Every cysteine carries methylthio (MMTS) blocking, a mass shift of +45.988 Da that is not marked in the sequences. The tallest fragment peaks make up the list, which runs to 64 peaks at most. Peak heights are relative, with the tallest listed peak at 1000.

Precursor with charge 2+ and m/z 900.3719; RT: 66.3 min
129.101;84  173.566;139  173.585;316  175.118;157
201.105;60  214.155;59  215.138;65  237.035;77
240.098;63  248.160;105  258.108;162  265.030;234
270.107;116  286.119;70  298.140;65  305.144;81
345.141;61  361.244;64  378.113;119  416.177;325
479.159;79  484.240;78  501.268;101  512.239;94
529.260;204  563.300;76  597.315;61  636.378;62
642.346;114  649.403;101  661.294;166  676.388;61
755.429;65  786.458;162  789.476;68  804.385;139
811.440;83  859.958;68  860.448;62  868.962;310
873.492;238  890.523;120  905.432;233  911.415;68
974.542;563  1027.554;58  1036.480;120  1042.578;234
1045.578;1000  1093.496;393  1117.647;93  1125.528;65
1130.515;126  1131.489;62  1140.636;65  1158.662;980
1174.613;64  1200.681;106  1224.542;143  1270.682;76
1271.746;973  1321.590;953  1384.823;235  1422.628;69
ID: DCLTPMGMTSENVAER (prob. 99%)
Modifications: only the fixed ones
Theoretical neutral mass: 1798.7358 Da
Precursor error: -3.6 ppm
Backbone bonds with an ion: 9 of 15
Observed mass: 1798.729 Da
Peaks accounted for:
1321.590: y12
1093.496: y10
265.030: b2
905.432: y8
661.294: y12(2+)
175.118: y1
1224.542: y11
804.385: y7
1036.480: y9
378.113: b3
479.159: b4
237.035: a2
286.119: internal-PMG
1422.628: y13

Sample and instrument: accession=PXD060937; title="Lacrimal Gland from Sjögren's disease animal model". The sample material stems from Mus musculus. Conditions of this sample: material: lacrimal gland; strain: BALB/c; health: healthy control; time: 38 weeks of age; extract: urea lysate, S-Trap tryptic digest. The proteins had been digested by trypsin. Instrument used: Orbitrap Fusion ETD. Fragmentation used: HCD.